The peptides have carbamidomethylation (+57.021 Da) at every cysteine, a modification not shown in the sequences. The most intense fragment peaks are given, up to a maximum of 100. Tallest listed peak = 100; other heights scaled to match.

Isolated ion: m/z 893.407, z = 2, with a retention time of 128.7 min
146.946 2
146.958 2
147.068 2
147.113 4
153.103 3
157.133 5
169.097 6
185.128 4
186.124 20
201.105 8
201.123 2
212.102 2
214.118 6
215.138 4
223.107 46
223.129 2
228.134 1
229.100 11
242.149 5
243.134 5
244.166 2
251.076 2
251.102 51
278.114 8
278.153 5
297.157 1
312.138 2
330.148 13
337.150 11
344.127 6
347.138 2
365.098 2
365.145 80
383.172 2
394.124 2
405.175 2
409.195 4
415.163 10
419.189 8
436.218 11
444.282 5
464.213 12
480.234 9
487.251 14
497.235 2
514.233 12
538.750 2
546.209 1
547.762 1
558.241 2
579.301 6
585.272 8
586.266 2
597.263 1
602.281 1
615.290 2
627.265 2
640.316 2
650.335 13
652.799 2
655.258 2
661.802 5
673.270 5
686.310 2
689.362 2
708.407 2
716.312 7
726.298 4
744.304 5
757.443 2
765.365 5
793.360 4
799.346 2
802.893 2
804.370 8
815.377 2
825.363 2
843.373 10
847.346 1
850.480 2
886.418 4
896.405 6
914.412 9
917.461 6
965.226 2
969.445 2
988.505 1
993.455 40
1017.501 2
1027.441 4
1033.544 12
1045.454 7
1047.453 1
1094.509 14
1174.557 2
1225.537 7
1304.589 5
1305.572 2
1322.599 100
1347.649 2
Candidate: SYNVPMTPMDAVAMMK
How sure: very high
PTMs: none
Molecular formula: C76H124N18O23S4
Monoisotopic mass: 1784.7970 Da
Intensity explained: 74%
Bonds covered: 14 of 15
Organism: Bdellovibrio bacteriovorus
Fragment annotation:
147.11  y(1)
278.15  y(2)
409.20  y(3)
480.23  y(4)
579.30  y(5)
650.34  y(6)
765.37  y(7)
896.41  y(8)
993.46  y(9)
497.24  y(9) 2+
1094.51  y(10)
547.76  y(10) 2+
1225.54  y(11)
1322.60  y(12)
661.80  y(12) 2+
251.10  b(2)
365.15  b(3)
464.21  b(4)
793.36  b(7)
538.75  y(10)-H2O 2+
1304.59  y(12)-H2O
1305.57  y(12)-NH3
652.80  y(12)-H2O 2+
347.14  b(3)-H2O
223.11  a(2)
337.15  a(3)
436.22  a(4)
186.12  internal-NV-CO
201.11  internal-PM-CO
214.12  internal-NV
229.10  internal-PM
242.15  internal-AVA
278.11  internal-YN
312.14  internal-PMT-H2O
330.15  internal-PMT
344.13  internal-PMD
415.16  internal-PMDA
514.23  internal-PMDAV
558.24  internal-PMTPM
585.27  internal-PMDAVA
673.27  internal-PMTPMD

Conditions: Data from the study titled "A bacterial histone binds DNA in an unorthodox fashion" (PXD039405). The sample: organism: Bdellovibrio bacteriovorus; material: cells; extract: whole cell extract; method: Q Exactive, HCD, 120 min gradient. Digestion protease: trypsin. The technique used to fragment the peptides was HCD.